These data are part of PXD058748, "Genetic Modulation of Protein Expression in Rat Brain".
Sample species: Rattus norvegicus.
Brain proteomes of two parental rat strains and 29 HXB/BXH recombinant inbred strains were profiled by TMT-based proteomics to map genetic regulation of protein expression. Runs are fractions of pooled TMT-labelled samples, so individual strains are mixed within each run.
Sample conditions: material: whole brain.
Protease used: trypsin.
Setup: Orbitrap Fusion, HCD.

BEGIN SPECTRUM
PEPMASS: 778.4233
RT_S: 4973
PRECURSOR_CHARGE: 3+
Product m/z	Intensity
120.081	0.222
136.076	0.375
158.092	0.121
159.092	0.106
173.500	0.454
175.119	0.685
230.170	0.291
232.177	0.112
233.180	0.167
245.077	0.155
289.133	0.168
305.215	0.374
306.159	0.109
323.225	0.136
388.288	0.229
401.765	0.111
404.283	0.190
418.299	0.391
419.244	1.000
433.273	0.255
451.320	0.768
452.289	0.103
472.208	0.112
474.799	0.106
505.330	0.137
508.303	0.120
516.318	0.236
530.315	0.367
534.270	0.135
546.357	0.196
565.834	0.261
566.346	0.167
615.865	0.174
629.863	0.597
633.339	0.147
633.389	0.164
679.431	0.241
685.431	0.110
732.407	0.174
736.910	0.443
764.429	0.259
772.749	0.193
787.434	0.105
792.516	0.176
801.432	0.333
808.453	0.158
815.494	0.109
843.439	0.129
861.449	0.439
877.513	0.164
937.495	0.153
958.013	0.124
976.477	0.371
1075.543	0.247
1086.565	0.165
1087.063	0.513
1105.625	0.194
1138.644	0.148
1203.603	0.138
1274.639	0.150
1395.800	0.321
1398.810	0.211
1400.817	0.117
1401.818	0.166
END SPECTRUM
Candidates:
* [TMTpro]-RLQQTQAQVDEVVDIMR | firm, 99%
Mods: a TMTpro tag on the N-terminus; Elemental formula: C92[13C]7H170N28[15N]2O32S; Calculated mass: 2332.2494 Da; Share of listed intensity explained: 45%; Cleavages seen: 11 of 16; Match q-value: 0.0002; From protein: Vesicle-associated membrane protein 2 (Vamp2, P63045); Location: 31-47; Taxon: Rattus norvegicus; Observed mass: 2332.248 Da
Marked peaks:
y3	419.24
y1	175.12
b8^2	629.86
b10^2	736.91
y7	861.45
tag ion	305.22
y8	976.48
b6^2	530.32
b11^2	801.43
b7^2	565.83
y9	1075.54
prec-NH3^3	772.75
y6	732.41
y2-NH3	289.13
internal DE	245.08
y11	1274.64
y5	633.34
y10	1203.60
y4	534.27
y7-H2O	843.44
b14^2	958.01
y1-NH3	158.09
b3-NH3	685.43
y2	306.16